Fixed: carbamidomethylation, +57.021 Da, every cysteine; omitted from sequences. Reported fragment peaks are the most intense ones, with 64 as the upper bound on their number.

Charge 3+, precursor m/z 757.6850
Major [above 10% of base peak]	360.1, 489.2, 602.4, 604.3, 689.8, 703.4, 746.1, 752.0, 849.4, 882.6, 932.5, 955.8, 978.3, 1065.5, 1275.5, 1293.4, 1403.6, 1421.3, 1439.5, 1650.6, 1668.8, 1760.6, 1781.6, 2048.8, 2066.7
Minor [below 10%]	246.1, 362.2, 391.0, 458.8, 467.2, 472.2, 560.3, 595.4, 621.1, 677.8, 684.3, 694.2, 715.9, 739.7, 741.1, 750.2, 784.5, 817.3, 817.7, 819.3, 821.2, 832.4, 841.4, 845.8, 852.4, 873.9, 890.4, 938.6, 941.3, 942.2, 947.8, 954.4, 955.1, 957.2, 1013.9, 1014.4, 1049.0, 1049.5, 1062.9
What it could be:
1. GFWTEEVESSWTETLENAR (prob. 0.99)
Mods: none
Chemical formula: C100H143N25O36
Precursor error: +9.0 ppm
Backbone bonds with an ion: 17 of 18
Protein match: BamB1: aldehyde:ferredoxin oxidoreductase (bamB1, K0N372)
Location: 275-293
Species: Desulfobacula toluolica
Observed mass: 2270.033 Da
Labelled peaks: 246.1 = y2 | 360.1 = y3 | 391.0 = b3 | 467.2 = y8^2 | 472.2 = y4-NH3 | 489.2 = y4 | 560.3 = y9^2 | 602.4 = y5 | 604.3 = y10^2 | 621.1 = b5 | 703.4 = y6 | 750.2 = b6 | 752.0 = prec-H2O^3 | 832.4 = y7 | 849.4 = b7 | 890.4 = y15^2 | 941.3 = y16^2 | 978.3 = b8 | 1049.0 = b18^2 | 1065.5 = b9 | 1275.5 = y11-H2O | 1293.4 = y11 | 1439.5 = b12 | 1650.6 = y14 | 2048.8 = y17-H2O | 2066.7 = y17

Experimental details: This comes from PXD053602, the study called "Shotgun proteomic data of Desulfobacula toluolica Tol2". Origin (species): Desulfobacula toluolica Tol2. Sample details: strain: Tol2; material: cells. Peptides were generated by digestion with trypsin. Recorded on Bruker Daltonics amaZon series. Fragments were measured at unit resolution, so match them within 0.5 m/z.